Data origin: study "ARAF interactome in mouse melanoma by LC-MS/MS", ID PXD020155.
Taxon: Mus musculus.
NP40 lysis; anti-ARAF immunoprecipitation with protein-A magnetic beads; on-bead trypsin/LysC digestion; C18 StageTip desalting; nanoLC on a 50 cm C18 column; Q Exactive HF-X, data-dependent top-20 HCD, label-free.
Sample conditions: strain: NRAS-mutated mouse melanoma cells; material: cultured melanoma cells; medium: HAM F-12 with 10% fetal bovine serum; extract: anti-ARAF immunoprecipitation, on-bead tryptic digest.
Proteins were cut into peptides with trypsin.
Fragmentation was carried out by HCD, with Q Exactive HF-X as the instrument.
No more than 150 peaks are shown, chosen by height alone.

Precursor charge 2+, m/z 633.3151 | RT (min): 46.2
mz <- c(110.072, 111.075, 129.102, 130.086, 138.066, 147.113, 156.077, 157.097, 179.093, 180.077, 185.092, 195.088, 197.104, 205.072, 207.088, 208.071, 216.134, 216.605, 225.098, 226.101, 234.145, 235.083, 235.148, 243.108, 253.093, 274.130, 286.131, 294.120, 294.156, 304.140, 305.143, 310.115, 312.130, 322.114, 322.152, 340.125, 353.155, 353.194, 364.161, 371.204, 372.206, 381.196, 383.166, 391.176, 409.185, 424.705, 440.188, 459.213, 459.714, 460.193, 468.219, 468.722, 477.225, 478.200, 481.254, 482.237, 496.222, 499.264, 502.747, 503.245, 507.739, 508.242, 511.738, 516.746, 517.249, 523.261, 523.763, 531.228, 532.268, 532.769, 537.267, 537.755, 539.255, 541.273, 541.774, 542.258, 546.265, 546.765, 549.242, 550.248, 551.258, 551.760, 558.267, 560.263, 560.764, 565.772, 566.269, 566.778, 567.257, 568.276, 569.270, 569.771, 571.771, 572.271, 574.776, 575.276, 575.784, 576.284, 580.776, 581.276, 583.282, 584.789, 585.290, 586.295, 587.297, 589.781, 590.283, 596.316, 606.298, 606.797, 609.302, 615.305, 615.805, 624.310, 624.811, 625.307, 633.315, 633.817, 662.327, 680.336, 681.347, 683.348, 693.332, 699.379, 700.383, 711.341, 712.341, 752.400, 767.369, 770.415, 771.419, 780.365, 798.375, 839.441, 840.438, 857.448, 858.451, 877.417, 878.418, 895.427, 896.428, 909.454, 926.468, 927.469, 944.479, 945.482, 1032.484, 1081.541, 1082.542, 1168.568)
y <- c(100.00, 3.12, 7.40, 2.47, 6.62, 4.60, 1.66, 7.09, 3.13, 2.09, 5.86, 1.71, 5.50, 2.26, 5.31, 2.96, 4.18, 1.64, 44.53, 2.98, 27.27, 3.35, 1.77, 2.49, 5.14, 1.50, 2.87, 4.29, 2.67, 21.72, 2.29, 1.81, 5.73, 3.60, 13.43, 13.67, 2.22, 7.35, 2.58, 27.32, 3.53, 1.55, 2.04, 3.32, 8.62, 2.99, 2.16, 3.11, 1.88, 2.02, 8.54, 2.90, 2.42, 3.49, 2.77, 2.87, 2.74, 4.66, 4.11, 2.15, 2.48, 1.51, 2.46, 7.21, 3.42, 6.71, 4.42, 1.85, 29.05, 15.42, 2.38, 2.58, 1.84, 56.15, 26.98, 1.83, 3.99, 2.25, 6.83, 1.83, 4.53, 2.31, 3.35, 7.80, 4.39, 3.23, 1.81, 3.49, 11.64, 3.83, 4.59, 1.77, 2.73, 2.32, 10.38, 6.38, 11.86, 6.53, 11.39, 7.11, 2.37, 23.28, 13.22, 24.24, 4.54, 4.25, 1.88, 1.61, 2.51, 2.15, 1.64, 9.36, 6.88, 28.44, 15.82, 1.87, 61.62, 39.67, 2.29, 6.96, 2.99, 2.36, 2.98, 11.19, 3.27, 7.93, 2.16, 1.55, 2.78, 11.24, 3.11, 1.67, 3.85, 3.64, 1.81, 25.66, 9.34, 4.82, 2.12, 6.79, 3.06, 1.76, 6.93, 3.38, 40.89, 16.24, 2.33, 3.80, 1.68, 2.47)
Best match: PSHSSAISQHSK (confidence 0.99)
Modifications: none
Formula: C52H84N18O19
Mass error: -0.3 ppm
Intensity explained: 80%
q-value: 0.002
Measured neutral mass: 1264.616 Da
Specificity: one end was not made by the enzyme
Stretches of unproven order: none
Annotation: 110.072 -> immonium H | 633.315 -> prec(2+) | 541.273 -> y10(2+) | 225.098 -> internal-SH | 944.479 -> y9 | 633.817 -> prec(2+) M+1 | 532.268 -> y10-H2O(2+) | 624.310 -> prec-H2O(2+) | 371.204 -> y3 | 234.145 -> y2 | 541.774 -> y10(2+) M+1 | 857.448 -> y8 | 586.295 -> y5 | 584.789 -> y11(2+) | 304.140 -> b3-H2O | 945.482 -> y9 M+1 | 624.811 -> prec-H2O(2+) M+1 | 532.769 -> y10-H2O(2+) M+1 | 322.152 -> b3 | 585.290 -> y11(2+) M+1 | 575.784 -> y11-H2O(2+) | 567.257 -> b6 | 770.415 -> y7 | 699.379 -> y6 | 858.451 -> y8 M+1 | 409.185 -> b4 | 560.263 -> b11(2+) | 129.102 -> y1-H2O | 353.194 -> y3-H2O | 516.746 -> b10(2+) | 157.097 -> a2 | 680.336 -> b7 | 926.468 -> y9-H2O | 549.242 -> b6-H2O | 895.427 -> b9 | 576.284 -> y11-H2O(2+) M+1 | 185.092 -> b2 | 312.130 -> internal-SHS | 197.104 -> internal-SH-CO | 207.088 -> internal-SH-H2O | 877.417 -> b9-H2O | 499.264 -> y4 | 147.113 -> y1 | 569.270 -> y5-NH3 | 587.297 -> y5 M+1 | 551.258 -> b11-H2O(2+) | 560.764 -> b11(2+) M+1 | 294.120 -> internal-SHS-H2O | 216.134 -> y2-H2O | 1081.541 -> y10 | 839.441 -> y8-H2O | 372.206 -> y3 M+1 | 478.200 -> b5-H2O | 517.249 -> b10(2+) M+1 | 927.469 -> y9-H2O M+1 | 391.176 -> b4-H2O | 700.383 -> y6 M+1 | 111.075 -> immonium H M+1 | 771.419 -> y7 M+1 | 896.428 -> b9 M+1 | 226.101 -> internal-SH M+1 | 482.237 -> y4-NH3 | 767.369 -> b8 | 481.254 -> y4-H2O | 294.156 -> a3 | 507.739 -> b10-H2O(2+) | 130.086 -> y1-NH3 | 1168.568 -> y11 | 1032.484 -> b10 | 551.760 -> b11-H2O(2+) M+1 | 662.327 -> b7-H2O | 305.143 -> b3-H2O M+1 | 353.155 -> internal-SQH | 440.188 -> internal-SQHS | 878.418 -> b9-H2O M+1 | 383.166 -> internal-HSSA | 625.307 -> prec-H2O(2+) M+2 | 539.255 -> a6 | 550.248 -> b6-H2O M+1 | 840.438 -> y8-H2O M+1 | 235.148 -> y2 M+1 | 1082.542 -> y10 M+1 | 752.400 -> y7-H2O | 508.242 -> b10-H2O(2+) M+1